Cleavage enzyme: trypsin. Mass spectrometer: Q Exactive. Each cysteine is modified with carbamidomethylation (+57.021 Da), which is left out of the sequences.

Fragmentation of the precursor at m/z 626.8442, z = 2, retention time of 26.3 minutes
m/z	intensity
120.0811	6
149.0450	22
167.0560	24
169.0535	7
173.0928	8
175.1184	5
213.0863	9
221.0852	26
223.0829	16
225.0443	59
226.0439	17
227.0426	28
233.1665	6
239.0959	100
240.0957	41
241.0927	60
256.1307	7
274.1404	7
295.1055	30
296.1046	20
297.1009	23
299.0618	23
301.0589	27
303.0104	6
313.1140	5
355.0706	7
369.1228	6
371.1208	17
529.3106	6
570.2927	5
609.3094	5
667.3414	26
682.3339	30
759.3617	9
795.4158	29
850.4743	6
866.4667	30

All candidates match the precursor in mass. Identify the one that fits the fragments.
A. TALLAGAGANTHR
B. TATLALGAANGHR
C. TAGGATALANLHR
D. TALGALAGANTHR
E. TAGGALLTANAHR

The answer is B. Ion matches (b and y): 2 for A, 6 for B, 2 for C, 2 for D and 2 for E.

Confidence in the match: very strong, 99%
Peak annotations: 175.1184 -> y1 | 682.3339 -> y7 | 795.4158 -> y8 | 866.4667 -> y9 | 173.0928 -> b2 | 274.1404 -> b3 | 256.1307 -> b3-H2O